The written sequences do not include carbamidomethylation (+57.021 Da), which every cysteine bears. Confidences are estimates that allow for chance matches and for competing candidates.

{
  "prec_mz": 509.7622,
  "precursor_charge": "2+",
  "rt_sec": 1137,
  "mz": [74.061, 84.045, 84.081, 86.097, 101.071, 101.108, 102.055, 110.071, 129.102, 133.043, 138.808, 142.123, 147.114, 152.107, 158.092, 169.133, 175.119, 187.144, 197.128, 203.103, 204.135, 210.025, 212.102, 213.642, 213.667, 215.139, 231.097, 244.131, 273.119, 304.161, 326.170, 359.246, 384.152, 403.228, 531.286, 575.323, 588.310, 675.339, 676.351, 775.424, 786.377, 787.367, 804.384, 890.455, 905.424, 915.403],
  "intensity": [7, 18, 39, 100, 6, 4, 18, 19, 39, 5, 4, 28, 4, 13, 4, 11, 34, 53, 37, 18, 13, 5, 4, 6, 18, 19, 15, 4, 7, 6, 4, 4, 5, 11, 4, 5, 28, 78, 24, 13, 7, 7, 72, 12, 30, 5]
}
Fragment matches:
y1+: 175.12
y2+: 304.16
y3+: 403.23
y4+: 531.29
y5+: 588.31
y6+: 675.34
y7+: 804.38
y8+: 905.42
b2+: 215.14
y1-NH3+: 158.09
y7-H2O+: 786.38
y7-NH3+: 787.37
b2-H2O+: 197.13
b3-H2O+: 326.17
a2+: 187.14
int TE-CO: 203.10
int TE: 231.10
int SGQ: 273.12
immonium T: 74.06
immonium E-H2O: 84.05
immonium L/I: 86.10
immonium Q: 101.07
immonium E: 102.06
Proposed sequence: LTESGQVER, probability 0.99
Modifications: none | Chemical formula: C41H71N13O17 | Monoisotopic mass: 1017.5091 Da | Intensity explained: 67% | Backbone bonds with an ion: 8 of 8 | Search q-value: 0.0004

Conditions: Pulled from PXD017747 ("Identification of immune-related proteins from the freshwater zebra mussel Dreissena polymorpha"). The sample comes from Dreissena polymorpha. The protease here was trypsin. Note that the instrument was Q Exactive HF.